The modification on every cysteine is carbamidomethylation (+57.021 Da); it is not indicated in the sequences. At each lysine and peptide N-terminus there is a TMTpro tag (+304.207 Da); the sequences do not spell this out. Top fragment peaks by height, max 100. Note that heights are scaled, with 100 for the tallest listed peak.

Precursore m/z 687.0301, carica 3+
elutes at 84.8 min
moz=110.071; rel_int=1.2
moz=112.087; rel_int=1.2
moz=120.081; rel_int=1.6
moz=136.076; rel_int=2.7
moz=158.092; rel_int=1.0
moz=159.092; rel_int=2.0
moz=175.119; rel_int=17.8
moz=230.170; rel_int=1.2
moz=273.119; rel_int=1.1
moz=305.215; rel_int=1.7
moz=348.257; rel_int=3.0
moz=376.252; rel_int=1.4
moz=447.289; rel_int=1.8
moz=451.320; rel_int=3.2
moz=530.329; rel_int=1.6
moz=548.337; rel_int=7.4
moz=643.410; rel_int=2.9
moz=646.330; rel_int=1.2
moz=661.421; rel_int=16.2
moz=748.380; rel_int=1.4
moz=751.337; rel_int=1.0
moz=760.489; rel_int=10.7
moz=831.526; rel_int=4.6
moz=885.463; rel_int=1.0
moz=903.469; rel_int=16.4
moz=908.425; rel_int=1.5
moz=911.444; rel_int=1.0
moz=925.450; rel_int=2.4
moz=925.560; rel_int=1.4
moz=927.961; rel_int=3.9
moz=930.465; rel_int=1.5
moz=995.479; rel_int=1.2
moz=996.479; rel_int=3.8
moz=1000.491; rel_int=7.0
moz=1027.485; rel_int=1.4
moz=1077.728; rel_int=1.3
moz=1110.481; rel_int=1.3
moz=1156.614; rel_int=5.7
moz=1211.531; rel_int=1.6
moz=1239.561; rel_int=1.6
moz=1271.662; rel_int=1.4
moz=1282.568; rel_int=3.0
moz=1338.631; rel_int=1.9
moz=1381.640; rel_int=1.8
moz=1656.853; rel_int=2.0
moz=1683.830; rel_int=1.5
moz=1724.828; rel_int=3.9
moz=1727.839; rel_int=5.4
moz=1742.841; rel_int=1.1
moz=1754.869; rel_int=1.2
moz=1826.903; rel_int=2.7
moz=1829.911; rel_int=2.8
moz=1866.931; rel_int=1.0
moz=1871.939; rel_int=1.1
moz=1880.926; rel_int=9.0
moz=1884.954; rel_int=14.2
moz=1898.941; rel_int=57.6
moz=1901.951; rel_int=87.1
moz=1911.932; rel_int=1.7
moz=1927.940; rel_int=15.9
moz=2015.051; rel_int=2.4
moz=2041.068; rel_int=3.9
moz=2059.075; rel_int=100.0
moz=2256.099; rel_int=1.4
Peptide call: AATIVATSDGSLWGLDR + a sodium ion in place of a proton (+21.982 Da) (site open) - highly likely
Protein: cAMP-dependent protein kinase type II-alpha regulatory subunit (Prkar2a, P12368)
Position in protein: 215-231
Taxon: Rattus norvegicus
Neutral mass: 2058.068 Da
Interpreted peaks: [(2059.075, "parent"), (175.119, "y1"), (903.469, "y8"), (661.421, "b4"), (1884.954, "b16"), (760.489, "b5"), (548.337, "b3"), (1156.614, "b9"), (831.526, "b6"), (348.257, "a1"), (1282.568, "y12-NH3"), (643.410, "b4-H2O"), (1656.853, "b14"), (159.092, "immonium W"), (1381.640, "y13-NH3"), (447.289, "b2"), (305.215, "tag ion"), (530.329, "b3-H2O"), (1211.531, "y11-NH3"), (1683.830, "y16"), (376.252, "b1"), (1110.481, "y10-NH3"), (646.330, "y5"), (112.087, "immonium R-NH3"), (273.119, "y2-NH3"), (158.092, "y1-NH3"), (885.463, "y8-H2O")]

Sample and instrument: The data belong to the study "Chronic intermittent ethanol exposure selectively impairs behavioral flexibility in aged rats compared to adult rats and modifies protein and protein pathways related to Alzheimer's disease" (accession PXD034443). The sample comes from Rattus norvegicus. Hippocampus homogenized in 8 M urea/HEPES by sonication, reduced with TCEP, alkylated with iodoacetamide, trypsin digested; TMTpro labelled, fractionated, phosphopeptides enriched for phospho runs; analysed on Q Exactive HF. Protein cleavage by trypsin. MS instrument: Q Exactive HF.